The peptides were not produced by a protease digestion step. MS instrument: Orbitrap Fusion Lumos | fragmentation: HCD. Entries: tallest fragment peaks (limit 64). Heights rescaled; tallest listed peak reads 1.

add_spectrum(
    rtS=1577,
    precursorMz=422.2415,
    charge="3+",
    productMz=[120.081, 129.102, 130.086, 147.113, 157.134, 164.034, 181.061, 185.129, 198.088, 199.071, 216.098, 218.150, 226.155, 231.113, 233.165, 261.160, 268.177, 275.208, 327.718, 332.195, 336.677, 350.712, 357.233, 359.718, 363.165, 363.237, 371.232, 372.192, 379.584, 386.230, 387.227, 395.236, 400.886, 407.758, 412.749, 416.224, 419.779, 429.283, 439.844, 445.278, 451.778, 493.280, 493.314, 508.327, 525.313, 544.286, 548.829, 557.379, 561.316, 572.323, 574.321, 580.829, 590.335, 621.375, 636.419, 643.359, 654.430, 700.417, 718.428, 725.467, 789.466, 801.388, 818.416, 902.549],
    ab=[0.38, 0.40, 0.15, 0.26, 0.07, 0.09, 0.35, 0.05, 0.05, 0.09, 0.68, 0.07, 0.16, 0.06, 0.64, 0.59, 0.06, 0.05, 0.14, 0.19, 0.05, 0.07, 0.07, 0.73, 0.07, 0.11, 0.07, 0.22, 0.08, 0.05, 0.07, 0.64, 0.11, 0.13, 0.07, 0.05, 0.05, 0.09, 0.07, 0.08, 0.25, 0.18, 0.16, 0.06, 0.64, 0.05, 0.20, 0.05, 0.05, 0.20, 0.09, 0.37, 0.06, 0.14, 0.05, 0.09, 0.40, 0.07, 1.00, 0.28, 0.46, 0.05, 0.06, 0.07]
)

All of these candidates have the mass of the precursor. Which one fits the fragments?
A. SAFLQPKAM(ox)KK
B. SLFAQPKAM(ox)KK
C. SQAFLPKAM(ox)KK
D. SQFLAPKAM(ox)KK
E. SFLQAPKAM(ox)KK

Select D (SQFLAPKAM(ox)KK).

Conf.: 99%
Annotation: immonium F 120.08, y1-H2O 129.10, y1-NH3 130.09, y1 147.11, internal-LA-CO 157.13, internal-LA 185.13, b2-H2O 198.09, b2-NH3 199.07, b2 216.10, internal-PK 226.16, internal-FL-CO 233.17, internal-FL 261.16, y2 275.21, y6-CH4SO^2+ 327.72, y6^2+ 359.72, b3 363.17, y7-CH4SO^2+ 363.24, y7^2+ 395.24, y8-CH4SO^2+ 419.78, y4-CH4SO 429.28, y8^2+ 451.78, y4 493.28, y9-CH4SO^2+ 493.31, y9^2+ 525.31, y5-CH4SO 557.38, internal-PKAM(ox)K 572.32, y10-NH3^2+ 580.83, y5 621.38, y6-CH4SO 654.43, y6 718.43, y7-CH4SO 725.47, y7 789.47, y8 902.55
Looks chimeric with: KRFEQEINAK [z=3] - y2 218.15, y3 332.20, y4 445.28, b4 561.32, y5 574.32, b6 818.42